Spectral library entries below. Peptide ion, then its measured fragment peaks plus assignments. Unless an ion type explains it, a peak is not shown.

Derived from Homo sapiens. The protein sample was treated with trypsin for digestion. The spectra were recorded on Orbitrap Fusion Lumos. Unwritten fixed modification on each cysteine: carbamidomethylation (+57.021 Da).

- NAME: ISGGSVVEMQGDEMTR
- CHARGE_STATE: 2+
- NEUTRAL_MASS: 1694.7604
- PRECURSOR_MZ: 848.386
MZ 173.128; rel_int 7; label a2
MZ 175.118; rel_int 9; label y1
MZ 201.122; rel_int 7; label b2
MZ 202.082; rel_int 7; label internal SGG
MZ 240.134; rel_int 5; label b3-H2O
MZ 276.165; rel_int 4; label y2
MZ 289.115; rel_int 10; label internal SGGS
MZ 301.150; rel_int 5; label internal GGSV
MZ 315.165; rel_int 4; label b4
MZ 374.201; rel_int 3; label a5
MZ 384.187; rel_int 8; label b5-H2O
MZ 402.197; rel_int 3; label b5
MZ 407.207; rel_int 9; label y3
MZ 473.269; rel_int 5; label a6
MZ 483.256; rel_int 11; label b6-H2O
MZ 501.268; rel_int 7; label b6
MZ 536.250; rel_int 23; label y4
MZ 651.276; rel_int 4; label y5
MZ 708.297; rel_int 39; label y6
MZ 818.348; rel_int 5; label y7-H2O
MZ 819.333; rel_int 8; label y7-NH3
MZ 836.355; rel_int 31; label y7
MZ 967.396; rel_int 58; label y8
MZ 1078.426; rel_int 12; label y9-H2O
MZ 1096.438; rel_int 100; label y9
MZ 1178.487; rel_int 4; label y10-NH3
MZ 1195.507; rel_int 94; label y10
MZ 1294.578; rel_int 23; label y11
MZ 1381.604; rel_int 10; label y12
MZ 1438.634; rel_int 7; label y13
MZ 1495.645; rel_int 15; label y14
MZ 1582.673; rel_int 8; label y15
Conf.: confident, 99%